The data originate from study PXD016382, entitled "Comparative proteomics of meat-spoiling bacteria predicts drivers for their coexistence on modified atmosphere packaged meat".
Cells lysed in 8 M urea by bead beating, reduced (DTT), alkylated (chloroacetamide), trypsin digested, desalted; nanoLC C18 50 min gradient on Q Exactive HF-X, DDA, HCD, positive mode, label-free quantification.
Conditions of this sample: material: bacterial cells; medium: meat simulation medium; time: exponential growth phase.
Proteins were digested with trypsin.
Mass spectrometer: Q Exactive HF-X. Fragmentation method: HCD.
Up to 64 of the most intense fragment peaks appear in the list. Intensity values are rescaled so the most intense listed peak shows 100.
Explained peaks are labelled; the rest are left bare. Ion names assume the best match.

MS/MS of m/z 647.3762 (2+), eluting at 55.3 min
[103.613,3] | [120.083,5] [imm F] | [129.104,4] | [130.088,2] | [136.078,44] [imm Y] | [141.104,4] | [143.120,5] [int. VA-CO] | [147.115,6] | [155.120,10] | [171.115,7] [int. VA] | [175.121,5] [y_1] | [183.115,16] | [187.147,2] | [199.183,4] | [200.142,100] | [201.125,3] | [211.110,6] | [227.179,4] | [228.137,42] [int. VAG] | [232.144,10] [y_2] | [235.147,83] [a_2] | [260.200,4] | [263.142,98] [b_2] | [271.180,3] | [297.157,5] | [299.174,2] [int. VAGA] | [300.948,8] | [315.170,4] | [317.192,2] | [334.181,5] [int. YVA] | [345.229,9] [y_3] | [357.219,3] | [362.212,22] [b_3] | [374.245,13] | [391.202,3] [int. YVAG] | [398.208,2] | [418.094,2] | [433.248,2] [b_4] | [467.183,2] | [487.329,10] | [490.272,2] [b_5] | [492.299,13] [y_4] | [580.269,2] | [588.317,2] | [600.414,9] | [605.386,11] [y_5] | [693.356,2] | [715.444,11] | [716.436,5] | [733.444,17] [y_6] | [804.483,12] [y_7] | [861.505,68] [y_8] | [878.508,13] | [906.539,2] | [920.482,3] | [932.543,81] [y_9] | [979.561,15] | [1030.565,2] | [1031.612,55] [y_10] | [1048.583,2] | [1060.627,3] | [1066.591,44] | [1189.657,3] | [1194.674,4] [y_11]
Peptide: VYVAGAQLFLGR (confidence 0.99)
Modified residues: none
Calculated monoisotopic mass: 1292.7241 Da
Intensity explained: 64%
Neutral mass: 1292.738 Da
Residues the ladder does not order: none